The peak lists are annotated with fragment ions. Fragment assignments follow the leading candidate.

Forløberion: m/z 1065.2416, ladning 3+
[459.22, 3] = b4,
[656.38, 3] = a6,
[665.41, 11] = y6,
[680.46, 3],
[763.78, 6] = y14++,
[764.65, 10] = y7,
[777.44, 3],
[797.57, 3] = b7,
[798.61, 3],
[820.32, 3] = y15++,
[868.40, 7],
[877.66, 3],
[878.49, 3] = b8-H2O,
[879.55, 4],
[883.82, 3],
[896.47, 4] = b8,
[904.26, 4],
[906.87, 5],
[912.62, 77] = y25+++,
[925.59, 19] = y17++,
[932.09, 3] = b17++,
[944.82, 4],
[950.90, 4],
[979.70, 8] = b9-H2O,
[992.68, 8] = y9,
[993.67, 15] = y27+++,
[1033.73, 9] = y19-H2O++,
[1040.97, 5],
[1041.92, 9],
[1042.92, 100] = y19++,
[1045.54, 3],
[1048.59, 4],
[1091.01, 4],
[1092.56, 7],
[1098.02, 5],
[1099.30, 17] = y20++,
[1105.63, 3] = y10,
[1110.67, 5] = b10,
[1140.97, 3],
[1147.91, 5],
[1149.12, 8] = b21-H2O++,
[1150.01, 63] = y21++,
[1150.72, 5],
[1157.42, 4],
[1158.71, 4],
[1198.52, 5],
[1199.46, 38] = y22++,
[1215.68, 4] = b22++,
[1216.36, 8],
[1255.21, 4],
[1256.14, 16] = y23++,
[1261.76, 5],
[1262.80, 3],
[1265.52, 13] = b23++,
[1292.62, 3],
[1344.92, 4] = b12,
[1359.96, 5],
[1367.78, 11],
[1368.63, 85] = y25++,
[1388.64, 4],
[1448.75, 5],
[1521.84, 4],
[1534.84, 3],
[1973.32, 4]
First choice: TDELPQLVTLPHPNLHGPEILDVPSTVQK[Label:13C(6)]
Match probability: 0.99
PTMs: a heavy SILAC label on K29 | Calculated mass: 3192.7126 Da | Intensity explained: 77% | Bonds covered: 15 of 28 | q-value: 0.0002 | Protein match: Fibronectin (Fn1, P11276) | Species: Mus musculus | Neutral mass: 3192.703 Da | Order not fixed by the main ion series: T1-D2, E3-L4, P5-Q6, P11-H12, P13-N14, H16-G17, P18-E19, L21-D22, P24-K29

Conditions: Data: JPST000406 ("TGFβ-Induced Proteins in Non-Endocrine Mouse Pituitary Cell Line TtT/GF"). Source organism: Mus musculus. The sample: strain: TtT/GF; material: cultured cells; silac mix: vehicle (light) and TGFβ (heavy); fraction: fraction 4. The enzyme used for digestion was trypsin. The peptides were measured on LTQ Orbitrap. The fragment scans are low resolution (about ±0.5 m/z).